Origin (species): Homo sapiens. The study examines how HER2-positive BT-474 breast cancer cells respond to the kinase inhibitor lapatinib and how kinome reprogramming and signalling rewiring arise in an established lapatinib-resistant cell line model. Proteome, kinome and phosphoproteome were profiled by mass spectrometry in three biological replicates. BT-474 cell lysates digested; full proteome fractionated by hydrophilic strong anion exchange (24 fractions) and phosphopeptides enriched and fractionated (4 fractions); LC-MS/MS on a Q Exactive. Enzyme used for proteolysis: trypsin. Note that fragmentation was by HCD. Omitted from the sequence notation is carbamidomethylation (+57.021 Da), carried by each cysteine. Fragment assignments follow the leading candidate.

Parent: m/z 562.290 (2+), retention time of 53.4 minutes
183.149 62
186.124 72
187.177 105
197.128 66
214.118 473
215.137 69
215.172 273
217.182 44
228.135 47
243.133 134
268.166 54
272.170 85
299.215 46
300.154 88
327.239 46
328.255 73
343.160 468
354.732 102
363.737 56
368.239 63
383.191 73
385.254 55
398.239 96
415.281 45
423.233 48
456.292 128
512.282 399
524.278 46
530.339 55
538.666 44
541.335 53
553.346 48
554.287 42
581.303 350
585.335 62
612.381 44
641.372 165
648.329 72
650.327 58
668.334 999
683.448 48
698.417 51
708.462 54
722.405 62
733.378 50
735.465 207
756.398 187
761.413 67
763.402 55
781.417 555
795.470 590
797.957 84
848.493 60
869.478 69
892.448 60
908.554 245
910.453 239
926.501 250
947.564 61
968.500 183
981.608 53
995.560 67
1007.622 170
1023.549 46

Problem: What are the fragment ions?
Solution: 423.233 y3 +FTR | 524.278 y4 +T | 581.303 y5 +G | 668.334 y6 +S | 781.417 y7 +I | 910.453 y8 +E | 1023.549 y9 +L | 512.282 y9²⁺ | 214.118 b2 +[+43.0058]-GL | 343.160 b3 +E | 650.327 y6-H2O | 763.402 y7-H2O | 892.448 y8-H2O | 186.124 a2 | 215.137 int(LE-CO) | 243.133 int(LE)

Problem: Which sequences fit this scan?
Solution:
#1 [+43.0058]-GLEISGTFTR, very strong, 99%

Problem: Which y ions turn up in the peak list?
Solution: y3, y4, y5, y6, y7, y8 and y9.

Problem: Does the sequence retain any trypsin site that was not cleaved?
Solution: No.

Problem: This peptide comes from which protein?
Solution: AP-1 complex subunit beta-1 (AP1B1, Q10567), residues 731 to 740.